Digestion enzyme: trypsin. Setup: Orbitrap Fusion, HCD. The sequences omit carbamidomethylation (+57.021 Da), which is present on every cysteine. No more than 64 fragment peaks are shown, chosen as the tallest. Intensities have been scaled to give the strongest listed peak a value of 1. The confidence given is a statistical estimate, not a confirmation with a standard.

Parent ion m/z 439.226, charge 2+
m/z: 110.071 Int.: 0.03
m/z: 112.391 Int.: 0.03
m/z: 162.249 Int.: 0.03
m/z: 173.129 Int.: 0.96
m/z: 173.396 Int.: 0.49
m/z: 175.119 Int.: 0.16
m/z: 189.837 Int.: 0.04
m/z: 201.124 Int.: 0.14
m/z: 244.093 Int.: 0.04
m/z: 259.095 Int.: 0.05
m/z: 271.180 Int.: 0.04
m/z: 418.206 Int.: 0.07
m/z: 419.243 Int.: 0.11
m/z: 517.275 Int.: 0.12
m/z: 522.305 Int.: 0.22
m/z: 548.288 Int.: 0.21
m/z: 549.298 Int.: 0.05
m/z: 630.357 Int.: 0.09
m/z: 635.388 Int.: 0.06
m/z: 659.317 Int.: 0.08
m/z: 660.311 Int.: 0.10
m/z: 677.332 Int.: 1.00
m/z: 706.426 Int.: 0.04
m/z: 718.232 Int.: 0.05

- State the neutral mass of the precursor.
  First m/z − 1.00728, then × 2: 876.437 Da.

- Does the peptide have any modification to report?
  Modifications to report: none.

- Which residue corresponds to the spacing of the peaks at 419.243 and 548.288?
  A difference of 129.045 is observed; it matches glutamate (E), residue mass 129.043.

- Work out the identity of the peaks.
  175.119	y1+
419.243	y3+
548.288	y4+
677.332	y5+
201.124	b2+
271.180	y2-NH3+
659.317	y5-H2O+
660.311	y5-NH3+
173.129	a2+
259.095	int. EE

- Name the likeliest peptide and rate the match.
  {"SIEEMIR": "very strong, 98%"}

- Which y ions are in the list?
  y1, y3, y4 and y5.

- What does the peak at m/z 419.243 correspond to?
  The signal at m/z 419.243 is annotated y3+: the last 3 residues (MIR), charge 1+.